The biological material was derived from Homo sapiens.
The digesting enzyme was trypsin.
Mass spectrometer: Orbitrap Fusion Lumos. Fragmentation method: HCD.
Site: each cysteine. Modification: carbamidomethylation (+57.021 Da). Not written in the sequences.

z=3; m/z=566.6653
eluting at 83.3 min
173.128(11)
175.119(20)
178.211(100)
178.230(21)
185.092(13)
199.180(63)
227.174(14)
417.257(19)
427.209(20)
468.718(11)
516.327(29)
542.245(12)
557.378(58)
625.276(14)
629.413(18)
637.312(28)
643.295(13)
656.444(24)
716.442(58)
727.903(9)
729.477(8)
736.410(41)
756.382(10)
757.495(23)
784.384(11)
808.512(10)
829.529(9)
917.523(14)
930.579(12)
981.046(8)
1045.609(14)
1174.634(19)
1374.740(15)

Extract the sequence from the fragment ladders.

The 3+ precursor at m/z 566.6653 corresponds to a neutral mass of 1696.974 Da.

For the y series, read from the C-terminus and start from water plus a proton (19.018):
y1 175.119: +156.101 = R
y(n) 417.257: +242.138 = possibly E + L/I, or K + N
y(n) 516.327: +99.070 = V
y(n) 629.413: +113.086 = L/I
y(n) 716.442: +87.029 = S
y(n) 829.529: +113.087 = L/I
y(n) 930.579: +101.050 = T
y(n) 1045.609: +115.030 = D
y(n) 1174.634: +129.025 = E
y(n) 1374.740: +200.106 = possibly L/I + S, or T + V
MH+ minus the last y ion: 323.24 = an open gap

Result: {323.24}{200.106}EDTLSLV{242.138}R, incomplete where a mass is shown. Each L may be isoleucine.

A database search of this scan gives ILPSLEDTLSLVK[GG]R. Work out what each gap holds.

323.24: ILP, 323.221 by calculation
200.106: SL, 200.116 by calculation
242.138: K[GG], 242.138 by calculation
Its calculated mass is 1696.972 Da, and the precursor gives 1696.974.

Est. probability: 99%
Identified fragments:
- y_1+, 175.12
- y_2+, 417.26
- y_3+, 516.33
- y_4+, 629.41
- y_5+, 716.44
- y_6+, 829.53
- y_7+, 930.58
- y_8+, 1045.61
- y_9+, 1174.63
- y_11+, 1374.74
- y_12++, 736.41
- b_2+, 227.17
- y_12-NH3++, 727.90
- a_2+, 199.18
- int PS, 185.09
- int PSLED, 542.25
- int PSLEDT, 643.30